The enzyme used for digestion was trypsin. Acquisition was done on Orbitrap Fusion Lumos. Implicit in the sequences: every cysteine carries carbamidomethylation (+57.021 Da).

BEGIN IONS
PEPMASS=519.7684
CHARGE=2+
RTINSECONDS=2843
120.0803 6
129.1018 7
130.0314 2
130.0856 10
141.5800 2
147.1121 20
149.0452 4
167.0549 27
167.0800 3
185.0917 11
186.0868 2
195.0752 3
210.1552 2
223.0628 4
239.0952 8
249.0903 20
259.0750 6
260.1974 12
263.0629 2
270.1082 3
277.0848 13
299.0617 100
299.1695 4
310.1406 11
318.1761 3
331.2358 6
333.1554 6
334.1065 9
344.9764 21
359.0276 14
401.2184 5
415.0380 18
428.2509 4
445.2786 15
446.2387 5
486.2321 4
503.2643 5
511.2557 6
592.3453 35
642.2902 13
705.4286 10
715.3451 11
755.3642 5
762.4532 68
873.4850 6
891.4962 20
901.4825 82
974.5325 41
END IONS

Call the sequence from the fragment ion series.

The precursor at m/z 519.7684 with charge 2+ has a neutral mass of 1037.522 Da.

From a start of water plus a proton (19.018), the y ions read from the C-terminal end:
y1 147.1121: +128.0943 = K
y2 260.1974: +113.0853 = L/I
y3 331.2358: +71.0384 = A
y4 445.2786: +114.0428 = N
y5 592.3453: +147.0667 = F
y6 705.4286: +113.0833 = L/I
y7 762.4532: +57.0246 = G
y8 891.4962: +129.0430 = E
Last y -> MH+ (whole peptide): 147.03 = M(+15.99)

b ladder, read from the N-terminal end, beginning with a proton (1.007):
b2 277.0848: +276.0775 = a gap consistent with E + M(+15.99)
b3 334.1065: +57.0217 = G

The matched sequence, M[Oxidation]EGLFNAIK, has a theoretical mass of 1037.522 Da. Caveat: nothing in these steps tells L from I.

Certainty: 0.99
Peak assignments:
ion	m/z
imm F	120.0803
y1-H2O	129.1018
y1-NH3	130.0856
y1	147.1121
a2	249.0903
b2-H2O	259.0750
y2	260.1974
b3-CH4SO	270.1082
b2	277.0848
internal NAI	299.1695
y3	331.2358
internal FNA	333.1554
b3	334.1065
y4-NH3	428.2509
y4	445.2786
internal LFNA	446.2387
p-NH3^2	511.2557
y5	592.3453
y6	705.4286
b7-CH4SO	715.3451
y7	762.4532
y8-H2O	873.4850
y8	891.4962